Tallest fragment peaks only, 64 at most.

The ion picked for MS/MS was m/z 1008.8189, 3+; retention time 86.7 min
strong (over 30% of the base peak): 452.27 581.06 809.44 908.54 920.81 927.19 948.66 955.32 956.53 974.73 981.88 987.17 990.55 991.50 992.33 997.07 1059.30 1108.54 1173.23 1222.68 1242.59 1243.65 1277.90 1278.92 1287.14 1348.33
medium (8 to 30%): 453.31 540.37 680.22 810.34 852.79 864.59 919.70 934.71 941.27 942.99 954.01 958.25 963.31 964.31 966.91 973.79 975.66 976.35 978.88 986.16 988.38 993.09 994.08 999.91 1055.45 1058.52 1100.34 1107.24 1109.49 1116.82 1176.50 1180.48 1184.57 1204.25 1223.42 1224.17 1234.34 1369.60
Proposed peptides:
#1 SLEPLPSSGPDFGGLGEEAEFVEVEPEAK[Label:13C(6)15N(2)] (confidence 90%)
Calculated monoisotopic mass: 3023.4379 Da
Matched intensity: 31%
Backbone bonds with an ion: 9 of 28
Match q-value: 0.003
Protein: Sorting and assembly machinery component 50 homolog (SAMM50, Q9Y512)
Precursor neutral mass: 3023.435 Da
Order taken from the database: S1-E3, P4-L5, P6-A19, P26-K29
Peak identities: 452.27 y4+; 581.06 y5+ +E; 680.22 y6+ +V; 809.44 y7+ +E; 908.54 y8+ +V; 1055.45 y9+ +F; 1184.57 y10+ +E; 1348.33 y26++; 540.37 b5+; 920.81 b19++; 1059.30 b21++ +EF; 1108.54 b22++ +V; 1173.23 b23++ +E; 1222.68 b24++ +V; 1287.14 b25++ +E; 453.31 y4+ isotope; 810.34 y7+ isotope

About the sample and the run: The sample was sourced from Homo sapiens. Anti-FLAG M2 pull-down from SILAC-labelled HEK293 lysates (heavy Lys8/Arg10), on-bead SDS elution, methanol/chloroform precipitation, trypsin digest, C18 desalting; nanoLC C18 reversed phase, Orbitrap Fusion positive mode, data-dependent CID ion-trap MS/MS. Sample conditions: strain: HEK293; material: cells; genotype: stable BZW2 expression; extract: anti-FLAG immunoprecipitation. Proteolytic enzyme: trypsin. For these measurements the instrument was Orbitrap Fusion and fragmentation was done by CID. Low-resolution MS/MS; allow 0.5 m/z on fragment masses.